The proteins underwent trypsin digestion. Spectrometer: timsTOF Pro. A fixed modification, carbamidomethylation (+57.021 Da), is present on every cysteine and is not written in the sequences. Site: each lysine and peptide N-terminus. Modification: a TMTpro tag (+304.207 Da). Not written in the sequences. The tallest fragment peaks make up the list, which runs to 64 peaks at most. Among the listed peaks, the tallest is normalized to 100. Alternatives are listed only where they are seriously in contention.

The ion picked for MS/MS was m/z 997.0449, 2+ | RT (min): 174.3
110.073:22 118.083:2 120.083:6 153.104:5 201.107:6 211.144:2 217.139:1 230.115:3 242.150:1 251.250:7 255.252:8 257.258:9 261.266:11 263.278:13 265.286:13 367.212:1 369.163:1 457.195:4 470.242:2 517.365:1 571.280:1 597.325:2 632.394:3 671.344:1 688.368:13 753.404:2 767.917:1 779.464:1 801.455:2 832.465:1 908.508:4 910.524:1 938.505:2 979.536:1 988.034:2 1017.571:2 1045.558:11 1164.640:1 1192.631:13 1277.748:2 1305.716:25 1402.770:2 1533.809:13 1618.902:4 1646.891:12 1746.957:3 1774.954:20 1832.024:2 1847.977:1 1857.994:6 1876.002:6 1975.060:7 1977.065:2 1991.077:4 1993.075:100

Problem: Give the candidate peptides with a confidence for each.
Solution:
  VLDFEHFLPMLQTV (0.99)

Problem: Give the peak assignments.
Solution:
m/z 1993.075: precursor
m/z 1305.716: b8
m/z 110.073: H immonium
m/z 1774.954: b12
m/z 688.368: y6
m/z 1533.809: b10
m/z 1192.631: b7
m/z 1646.891: b11
m/z 1045.558: b6
m/z 120.083: F immonium
m/z 1857.994: b13-H2O
m/z 1876.002: b13
m/z 908.508: b5
m/z 1618.902: a11
m/z 632.394: b3
m/z 1746.957: a12
m/z 230.115: int. QT
m/z 801.455: y7
m/z 1402.770: b9
m/z 470.242: int. PMLQ
m/z 938.505: b13^2
m/z 988.034: precursor-H2O^2
m/z 1017.571: a6
m/z 211.144: int. LP
m/z 1164.640: a7
m/z 671.344: y6-NH3
m/z 242.150: int. LQ
m/z 779.464: b4
m/z 517.365: b2

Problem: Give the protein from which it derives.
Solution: Myosin light polypeptide 6 (LOC103163795, G3HJV4), residues 64 to 77 (other genes whose proteins hold it: 3).

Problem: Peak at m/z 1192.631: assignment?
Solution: m/z 1192.631 represents b7, namely the first 7 residues (VLDFEHF), charge 1+.

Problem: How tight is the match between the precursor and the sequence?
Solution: The calculated m/z comes out at 997.0430, for an error of +1.9 ppm.